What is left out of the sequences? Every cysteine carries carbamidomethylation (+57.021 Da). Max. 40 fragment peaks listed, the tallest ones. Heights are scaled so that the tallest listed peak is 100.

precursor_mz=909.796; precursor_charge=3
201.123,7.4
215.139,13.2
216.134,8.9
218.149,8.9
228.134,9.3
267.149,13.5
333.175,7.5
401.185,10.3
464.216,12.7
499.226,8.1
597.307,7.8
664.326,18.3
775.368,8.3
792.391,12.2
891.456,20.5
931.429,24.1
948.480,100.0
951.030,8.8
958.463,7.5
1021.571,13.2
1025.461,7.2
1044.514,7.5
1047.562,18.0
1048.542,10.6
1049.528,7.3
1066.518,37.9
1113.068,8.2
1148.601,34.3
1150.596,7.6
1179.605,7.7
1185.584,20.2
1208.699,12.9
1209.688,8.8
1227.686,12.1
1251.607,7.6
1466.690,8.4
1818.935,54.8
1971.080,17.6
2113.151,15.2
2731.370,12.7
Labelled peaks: 218.149 -> y2, 333.175 -> y3, 464.216 -> y4, 664.326 -> y6, 792.391 -> y7, 891.456 -> y8, 948.480 -> y9, 1148.601 -> y11, 1066.518 -> b9, 1466.690 -> b13, 201.123 -> y2-NH3, 775.368 -> y7-NH3, 1150.596 -> y22-H2O++, 267.149 -> a2, 215.139 -> int(LT), 216.134 -> int(SK), 228.134 -> int(VQ), 401.185 -> int(PTMA)
Candidate: FFDNDISKVPTMALTVGVQTVMDAK
Est. probability: 90%
PTMs: none
Formula: C121H195N29O38S2
Calculated mass: 2726.3659 Da
Bonds covered: 10 of 24
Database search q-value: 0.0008
Measured neutral mass: 2726.366 Da
Order not fixed by the main ion series: F1-V9, P10-A13, T15-V16, T20-V21, A24-K25

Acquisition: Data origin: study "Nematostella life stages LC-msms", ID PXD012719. Taxon: Nematostella vectensis. Protease: trypsin. Measured on Q Exactive. Where isotope peaks gave a fragment's charge, it was converted to its singly charged m/z.